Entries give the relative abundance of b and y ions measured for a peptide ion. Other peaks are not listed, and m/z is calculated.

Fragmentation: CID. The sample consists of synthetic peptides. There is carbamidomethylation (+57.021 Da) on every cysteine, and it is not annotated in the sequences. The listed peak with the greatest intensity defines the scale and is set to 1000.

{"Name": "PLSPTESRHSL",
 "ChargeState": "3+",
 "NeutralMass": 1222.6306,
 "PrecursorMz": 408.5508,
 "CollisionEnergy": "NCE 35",
 "peakList": [[132.102, 20, "y1"], [211.144, 110, "b2"], [219.134, 40, "y2"], [298.176, 50, "b3"], [300.167, 160, "y5^2"], [356.193, 40, "y3"], [364.688, 110, "y6^2"], [463.738, 190, "y8^2"], [503.259, 140, "b9^2"], [507.254, 1000, "y9^2"], [512.294, 40, "y4"], [546.775, 130, "b10^2"], [563.796, 190, "y10^2"], [599.326, 30, "y5"], [625.319, 40, "b6"], [728.369, 10, "y6"]]}

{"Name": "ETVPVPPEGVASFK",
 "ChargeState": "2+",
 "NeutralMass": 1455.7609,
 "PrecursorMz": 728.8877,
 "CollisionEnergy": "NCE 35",
 "peakList": [[294.181, 30, "y2"], [330.166, 40, "b3"], [381.213, 20, "y3"], [427.219, 20, "b4"], [452.250, 10, "y4"], [466.248, 360, "y9^2"], [526.287, 110, "b5"], [564.308, 760, "y11^2"], [608.340, 20, "y6"], [613.843, 160, "y12^2"], [623.340, 10, "b6"], [664.366, 30, "y13^2"], [720.393, 90, "b7"], [834.436, 50, "y8"], [849.435, 20, "b8"], [906.457, 20, "b9"], [931.488, 1000, "y9"], [1005.525, 30, "b10"], [1030.557, 20, "y10"], [1127.609, 590, "y11"]]}

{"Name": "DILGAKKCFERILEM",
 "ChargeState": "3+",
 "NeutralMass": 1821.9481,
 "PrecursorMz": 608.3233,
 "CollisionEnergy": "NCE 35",
 "peakList": [[229.118, 70, "b2"], [342.202, 20, "b3"], [549.260, 20, "y8^2"], [659.850, 30, "b11^2"], [661.370, 20, "y5"], [677.354, 30, "y10^2"], [712.873, 50, "y11^2"], [716.392, 20, "b12^2"], [726.451, 20, "b7"], [741.384, 650, "y12^2"], [772.935, 210, "b13^2"], [790.413, 40, "y6"], [797.926, 1000, "y13^2"], [837.456, 460, "b14^2"], [937.481, 20, "y7"], [1097.512, 20, "y8"]]}

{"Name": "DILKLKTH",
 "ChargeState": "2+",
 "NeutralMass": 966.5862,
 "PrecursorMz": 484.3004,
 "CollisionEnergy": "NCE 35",
 "peakList": [[156.077, 280, "y1"], [229.118, 470, "b2"], [257.124, 240, "y2"], [313.703, 120, "y5^2"], [342.202, 130, "b3"], [356.242, 20, "b6^2"], [370.245, 1000, "y6^2"], [385.219, 250, "y3"], [406.766, 30, "b7^2"], [426.787, 620, "y7^2"], [470.297, 110, "b4"], [498.303, 640, "y4"], [583.381, 240, "b5"], [626.398, 640, "y5"], [711.476, 200, "b6"], [739.482, 520, "y6"], [812.524, 210, "b7"]]}

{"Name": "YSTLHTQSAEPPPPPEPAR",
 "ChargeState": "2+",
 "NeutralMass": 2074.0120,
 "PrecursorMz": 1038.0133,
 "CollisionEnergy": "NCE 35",
 "peakList": [[343.209, 20, "y3"], [569.304, 10, "y5"], [602.293, 40, "b5"], [666.357, 70, "y6"], [703.341, 40, "b6"], [763.410, 80, "y7"], [802.391, 10, "b15^2"], [805.900, 30, "y15^2"], [831.400, 40, "b7"], [860.462, 90, "y8"], [862.442, 10, "y16^2"], [918.432, 30, "b8"], [956.482, 10, "y18^2"], [957.515, 1000, "y9"], [989.469, 60, "b9"], [1086.558, 80, "y10"], [1118.511, 600, "b10"], [1157.595, 50, "y11"], [1215.564, 50, "b11"], [1244.627, 120, "y12"], [1312.617, 40, "b12"], [1372.686, 40, "y13"], [1409.670, 30, "b13"], [1473.733, 90, "y14"], [1610.792, 10, "y15"], [1732.818, 20, "b16"]]}

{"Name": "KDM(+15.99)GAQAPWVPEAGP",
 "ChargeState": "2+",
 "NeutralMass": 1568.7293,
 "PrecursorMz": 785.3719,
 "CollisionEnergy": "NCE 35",
 "peakList": [[244.129, 10, "y3"], [470.225, 570, "y5"], [519.223, 20, "b5"], [550.763, 10, "b10^2"], [569.293, 80, "y6"], [647.282, 70, "b6"], [663.811, 20, "b12^2"], [699.330, 200, "b13^2"], [718.319, 360, "b7"], [727.840, 290, "b14^2"], [755.372, 30, "y7"], [815.372, 10, "b8"], [852.425, 300, "y8"], [923.462, 70, "y9"], [1001.451, 90, "b9"], [1051.521, 20, "y10"], [1100.519, 1000, "b10"], [1326.615, 30, "y13"], [1397.652, 30, "b13"]]}

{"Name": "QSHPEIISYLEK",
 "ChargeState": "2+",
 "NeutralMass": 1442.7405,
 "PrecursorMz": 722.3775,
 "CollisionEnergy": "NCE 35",
 "peakList": [[546.303, 91, "y9^2"], [614.832, 1000, "y10^2"], [639.335, 91, "y5"], [752.419, 91, "y6"], [1091.598, 818, "y9"], [1228.657, 91, "y10"]]}

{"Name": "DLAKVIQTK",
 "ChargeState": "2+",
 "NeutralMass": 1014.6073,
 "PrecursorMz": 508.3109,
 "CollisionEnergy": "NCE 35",
 "peakList": [[147.113, 38, "y1"], [229.118, 340, "b2"], [245.155, 19, "y4^2"], [248.160, 245, "y2"], [300.155, 189, "b3"], [358.737, 151, "y6^2"], [376.219, 170, "y3"], [384.734, 38, "b7^2"], [394.255, 547, "y7^2"], [428.250, 113, "b4"], [435.258, 57, "b8^2"], [450.797, 1000, "y8^2"], [489.303, 698, "y4"], [527.319, 245, "b5"], [588.372, 943, "y5"], [640.403, 208, "b6"], [716.466, 604, "y6"], [768.461, 170, "b7"], [787.504, 434, "y7"], [869.509, 170, "b8"]]}

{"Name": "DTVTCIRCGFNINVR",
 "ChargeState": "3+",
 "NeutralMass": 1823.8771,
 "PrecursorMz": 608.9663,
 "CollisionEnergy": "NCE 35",
 "peakList": [[175.119, 10, "y1"], [217.082, 40, "b2"], [316.150, 20, "b3"], [381.716, 20, "y6^2"], [388.230, 50, "y3"], [410.227, 20, "y7^2"], [417.198, 40, "b4"], [423.711, 40, "b7^2"], [490.243, 40, "y8^2"], [501.314, 140, "y4"], [503.726, 60, "b8^2"], [532.237, 80, "b9^2"], [568.293, 210, "y9^2"], [577.229, 130, "b5"], [615.357, 90, "y5"], [624.835, 190, "y10^2"], [662.792, 80, "b11^2"], [690.313, 50, "b6"], [704.850, 190, "y11^2"], [719.334, 80, "b12^2"], [755.374, 1000, "y12^2"], [762.426, 30, "y6"], [776.356, 40, "b13^2"], [804.909, 510, "y13^2"], [819.447, 40, "y7"], [825.890, 30, "b14^2"], [846.414, 30, "b7"], [855.432, 20, "y14^2"], [979.478, 20, "y8"]]}

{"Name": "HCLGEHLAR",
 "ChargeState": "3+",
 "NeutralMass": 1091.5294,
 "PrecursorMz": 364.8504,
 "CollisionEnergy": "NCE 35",
 "peakList": [[175.119, 130, "y1"], [246.156, 500, "y2"], [248.653, 480, "y4^2"], [298.097, 190, "b2"], [299.126, 20, "b5^2"], [313.174, 20, "y5^2"], [341.685, 110, "y6^2"], [359.240, 1000, "y3"], [367.656, 40, "b6^2"], [398.227, 340, "y7^2"], [411.181, 50, "b3"], [424.198, 110, "b7^2"], [459.716, 60, "b8^2"], [468.202, 100, "b4"], [478.243, 740, "y8^2"], [496.299, 180, "y4"], [597.245, 380, "b5"], [625.342, 20, "y5"], [682.363, 160, "y6"], [734.304, 50, "b6"]]}

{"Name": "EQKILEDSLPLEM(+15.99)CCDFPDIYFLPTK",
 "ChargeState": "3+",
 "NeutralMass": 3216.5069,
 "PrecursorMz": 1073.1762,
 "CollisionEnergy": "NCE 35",
 "peakList": [[345.213, 290, "y3"], [458.297, 160, "y4"], [499.287, 40, "b4"], [547.300, 40, "y9^2"], [605.366, 140, "y5"], [612.372, 50, "b5"], [620.834, 40, "y10^2"], [698.372, 30, "b12^2"], [741.414, 60, "b6"], [758.363, 20, "y12^2"], [768.429, 310, "y6"], [771.890, 20, "b13^2"], [838.378, 140, "y13^2"], [856.441, 110, "b7"], [881.513, 150, "y7"], [911.896, 180, "y14^2"], [931.920, 60, "b15^2"], [943.473, 80, "b8"], [976.417, 90, "y15^2"], [989.434, 90, "b16^2"], [996.540, 70, "y8"], [1032.959, 40, "y16^2"], [1056.557, 700, "b9"], [1062.968, 60, "b17^2"], [1081.486, 250, "y17^2"], [1093.593, 1000, "y9"], [1138.028, 240, "y18^2"], [1153.610, 30, "b10"], [1169.008, 40, "b19^2"], [1181.544, 110, "y19^2"], [1225.550, 80, "b20^2"], [1239.057, 100, "y20^2"], [1240.661, 330, "y10"], [1266.694, 90, "b11"], [1303.579, 130, "y21^2"], [1307.082, 100, "b21^2"], [1355.688, 150, "y11"], [1360.121, 50, "y22^2"], [1380.616, 140, "b22^2"], [1395.737, 150, "b12"], [1416.663, 40, "y23^2"], [1437.158, 330, "b23^2"], [1480.710, 100, "y24^2"], [1515.719, 140, "y12"], [1536.208, 10, "b25^2"], [1542.772, 50, "b13"], [1544.739, 10, "y25^2"], [1675.750, 90, "y13"], [1822.785, 70, "y14"], [1951.828, 30, "y15"]]}